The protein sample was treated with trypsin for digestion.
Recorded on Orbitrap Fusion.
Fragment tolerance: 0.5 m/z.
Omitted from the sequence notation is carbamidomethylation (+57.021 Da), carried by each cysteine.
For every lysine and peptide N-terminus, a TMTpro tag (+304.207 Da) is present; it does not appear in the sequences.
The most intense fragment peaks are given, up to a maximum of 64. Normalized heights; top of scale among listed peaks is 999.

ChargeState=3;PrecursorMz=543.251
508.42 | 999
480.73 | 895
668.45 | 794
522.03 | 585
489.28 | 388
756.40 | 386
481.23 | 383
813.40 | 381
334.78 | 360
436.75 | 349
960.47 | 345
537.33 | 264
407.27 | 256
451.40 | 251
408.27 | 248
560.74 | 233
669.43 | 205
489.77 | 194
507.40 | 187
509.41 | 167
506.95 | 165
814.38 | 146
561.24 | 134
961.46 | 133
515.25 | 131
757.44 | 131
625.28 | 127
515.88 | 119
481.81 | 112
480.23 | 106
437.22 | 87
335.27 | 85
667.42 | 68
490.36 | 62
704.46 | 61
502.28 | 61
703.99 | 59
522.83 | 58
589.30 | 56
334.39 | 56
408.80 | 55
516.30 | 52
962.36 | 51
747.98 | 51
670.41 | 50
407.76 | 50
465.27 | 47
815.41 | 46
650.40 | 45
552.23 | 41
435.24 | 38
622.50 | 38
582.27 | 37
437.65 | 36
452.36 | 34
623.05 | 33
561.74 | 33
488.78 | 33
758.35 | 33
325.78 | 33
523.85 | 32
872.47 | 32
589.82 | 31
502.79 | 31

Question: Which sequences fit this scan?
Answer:
1. CCMGM(ox)CGK, probability 0.99

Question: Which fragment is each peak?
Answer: 334.78 (y3++) | 407.27 (b4++) | 436.75 (y5++) | 451.40 (y1+) | 452.36 (y1+ M+1) | 465.27 (b1+) | 480.73 (b5++) | 502.28 (y6++) | 508.42 (y2+) | 509.41 (y2+ M+1) | 537.33 (precursor-H2O+++) | 560.74 (b6++) | 582.27 (y7++) | 589.30 (b7++) | 625.28 (b2+) | 650.40 (y3-H2O+) | 668.45 (y3+) | 669.43 (y3+ M+1) | 756.40 (b3+) | 757.44 (b3+ M+1) | 813.40 (b4+) | 814.38 (b4+ M+1) | 872.47 (y5+) | 960.47 (b5+) | 961.46 (b5+ M+1)

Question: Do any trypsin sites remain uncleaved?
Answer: No missed sites.

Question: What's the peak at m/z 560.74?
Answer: The signal at m/z 560.74 corresponds to b6++, namely the first 6 residues (CCMGMC), charge 2+.

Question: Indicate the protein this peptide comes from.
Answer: WAP four-disulfide core domain protein 5 (SLPI, A0A5F7ZQ54), residues 117 to 124; the same sequence is also encoded elsewhere (other genes: 1).

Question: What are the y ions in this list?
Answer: y1, y2, y3, y5, y6 and y7.